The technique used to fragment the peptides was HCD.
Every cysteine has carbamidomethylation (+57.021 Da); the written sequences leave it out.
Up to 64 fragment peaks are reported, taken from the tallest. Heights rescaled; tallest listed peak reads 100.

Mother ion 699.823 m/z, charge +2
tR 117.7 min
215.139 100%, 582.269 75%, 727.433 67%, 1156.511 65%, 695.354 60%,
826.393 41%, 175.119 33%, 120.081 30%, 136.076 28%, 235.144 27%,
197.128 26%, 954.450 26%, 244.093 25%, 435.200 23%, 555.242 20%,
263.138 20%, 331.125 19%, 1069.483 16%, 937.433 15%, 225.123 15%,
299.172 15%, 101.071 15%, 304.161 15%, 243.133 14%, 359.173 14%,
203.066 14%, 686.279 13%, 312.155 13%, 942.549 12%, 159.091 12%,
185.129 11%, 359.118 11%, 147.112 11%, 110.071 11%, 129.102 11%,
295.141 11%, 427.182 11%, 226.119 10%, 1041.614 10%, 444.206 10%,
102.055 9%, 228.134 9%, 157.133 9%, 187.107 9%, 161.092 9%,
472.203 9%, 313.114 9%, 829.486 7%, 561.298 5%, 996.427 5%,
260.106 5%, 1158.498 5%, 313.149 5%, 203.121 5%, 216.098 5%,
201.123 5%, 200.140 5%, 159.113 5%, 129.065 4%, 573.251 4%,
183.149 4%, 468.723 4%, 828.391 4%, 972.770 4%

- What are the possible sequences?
    ELSDQMIFMER (prob. 0.99)

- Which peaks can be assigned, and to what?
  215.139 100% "a2", 582.269 75% "y4", 727.433 67% "n/a", 1156.511 65% "y9", 695.354 60% "y5",
826.393 41% "y6", 175.119 33% "y1", 120.081 30% "immonium F", 136.076 28% "n/a", 235.144 27% "n/a",
197.128 26% "n/a", 954.450 26% "y7", 244.093 25% "DQ internal", 435.200 23% "y3", 555.242 20% "b5-18",
263.138 20% "n/a", 331.125 19% "SDQ internal", 1069.483 16% "y8", 937.433 15% "y7-17", 225.123 15% "b2-18",
299.172 15% "n/a", 101.071 15% "immonium Q", 304.161 15% "y2", 243.133 14% "b2", 359.173 14% "n/a",
203.066 14% "SD internal", 686.279 13% "b6-18", 312.155 13% "b3-18", 942.549 12% "n/a", 159.091 12% "n/a",
185.129 11% "n/a", 359.118 11% "n/a", 147.112 11% "n/a", 110.071 11% "n/a", 129.102 11% "n/a",
295.141 11% "n/a", 427.182 11% "b4-18", 226.119 10% "n/a", 1041.614 10% "n/a", 444.206 10% "LSDQ internal",
102.055 9% "a1", 228.134 9% "n/a", 157.133 9% "n/a", 187.107 9% "n/a", 161.092 9% "n/a",
472.203 9% "n/a", 313.114 9% "SDQ-18 internal", 829.486 7% "n/a", 561.298 5% "n/a", 996.427 5% "n/a",
260.106 5% "QM internal", 1158.498 5% "n/a", 313.149 5% "n/a", 203.121 5% "n/a", 216.098 5% "DQ-28 internal",
201.123 5% "LS internal", 200.140 5% "n/a", 159.113 5% "n/a", 129.065 4% "n/a", 573.251 4% "b5",
183.149 4% "n/a", 468.723 4% "y7-18^2", 828.391 4% "n/a", 972.770 4% "n/a"

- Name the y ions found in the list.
  y1, y2, y3, y4, y5, y6, y7, y8 and y9.

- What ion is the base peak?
  m/z 215.139 is assigned as a2, that is, the first 2 residues (EL), charge 1+, minus CO.